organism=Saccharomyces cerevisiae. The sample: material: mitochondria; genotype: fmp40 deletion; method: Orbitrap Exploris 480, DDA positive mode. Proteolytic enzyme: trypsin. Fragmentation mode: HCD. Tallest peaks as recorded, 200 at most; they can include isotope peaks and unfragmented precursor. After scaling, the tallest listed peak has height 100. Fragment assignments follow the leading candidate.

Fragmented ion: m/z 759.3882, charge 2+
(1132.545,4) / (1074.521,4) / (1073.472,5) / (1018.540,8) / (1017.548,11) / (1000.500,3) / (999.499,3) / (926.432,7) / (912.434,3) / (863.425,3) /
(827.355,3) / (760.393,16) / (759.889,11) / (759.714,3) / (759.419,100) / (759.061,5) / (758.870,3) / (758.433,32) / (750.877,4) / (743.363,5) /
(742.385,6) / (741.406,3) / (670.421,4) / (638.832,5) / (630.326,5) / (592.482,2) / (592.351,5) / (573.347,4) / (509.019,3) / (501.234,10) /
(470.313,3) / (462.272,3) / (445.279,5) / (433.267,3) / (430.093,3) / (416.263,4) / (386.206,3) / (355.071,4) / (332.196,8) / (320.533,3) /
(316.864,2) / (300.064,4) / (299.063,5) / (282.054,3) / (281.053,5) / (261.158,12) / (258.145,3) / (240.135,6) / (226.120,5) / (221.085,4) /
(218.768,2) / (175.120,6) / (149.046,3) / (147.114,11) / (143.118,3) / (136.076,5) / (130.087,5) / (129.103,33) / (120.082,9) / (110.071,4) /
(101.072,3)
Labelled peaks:
  147.114 y1
  261.158 y2
  332.196 y3
  445.279 y4
  592.351 y5
  1017.548 y9
  258.145 b2
  386.206 b3
  501.234 b4
  827.355 b7
  926.432 b8
  129.103 y1-H2O
  130.087 y1-NH3
  1000.500 y9-NH3
  240.135 b2-H2O
  750.877 precursor-NH3^2+
  101.072 imm. Q
  120.082 imm. F
Interpretation: KEQDPDNVFLANK (confidence 99%)
PTMs: none; Molecular formula: C66H104N18O23; Calculated mass: 1516.7522 Da; Precursor mass error: +6.4 ppm; Protein's organism: Saccharomyces cerevisiae; Residues the ladder does not order: K1-E2, P5-N7